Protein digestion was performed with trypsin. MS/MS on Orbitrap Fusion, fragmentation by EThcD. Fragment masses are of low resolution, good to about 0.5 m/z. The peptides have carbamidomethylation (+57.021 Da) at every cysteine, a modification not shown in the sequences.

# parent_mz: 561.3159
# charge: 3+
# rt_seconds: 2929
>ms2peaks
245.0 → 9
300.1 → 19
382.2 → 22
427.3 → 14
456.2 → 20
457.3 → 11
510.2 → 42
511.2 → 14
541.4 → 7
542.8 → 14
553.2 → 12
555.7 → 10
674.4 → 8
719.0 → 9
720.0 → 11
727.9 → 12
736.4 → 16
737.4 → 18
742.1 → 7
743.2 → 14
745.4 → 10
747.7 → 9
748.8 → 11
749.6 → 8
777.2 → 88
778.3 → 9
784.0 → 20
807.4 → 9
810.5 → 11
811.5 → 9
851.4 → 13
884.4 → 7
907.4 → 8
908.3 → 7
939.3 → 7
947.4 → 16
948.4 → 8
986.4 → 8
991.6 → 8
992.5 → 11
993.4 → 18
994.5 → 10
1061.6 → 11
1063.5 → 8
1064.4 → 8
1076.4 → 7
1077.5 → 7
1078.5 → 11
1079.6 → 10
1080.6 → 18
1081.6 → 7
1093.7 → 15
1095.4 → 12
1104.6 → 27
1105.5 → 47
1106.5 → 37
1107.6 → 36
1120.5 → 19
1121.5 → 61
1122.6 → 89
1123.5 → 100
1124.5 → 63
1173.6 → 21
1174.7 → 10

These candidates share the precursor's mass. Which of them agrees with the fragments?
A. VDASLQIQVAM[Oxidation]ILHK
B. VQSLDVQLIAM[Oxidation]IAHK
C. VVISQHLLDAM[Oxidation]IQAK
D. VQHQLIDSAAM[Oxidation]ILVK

Option D.

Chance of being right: 99%
Peak identities: 245.0 c2; 382.2 c3; 456.2 z4; 510.2 c4; 674.4 z6; 720.0 z13++; 727.9 y13++ or c13++; 736.4 c6; 745.4 z7; 777.2 c14++; 784.0 z14++; 851.4 c7; 947.4 z9; 992.5 b9; 1063.5 b10; 1080.6 c10; 1173.6 z11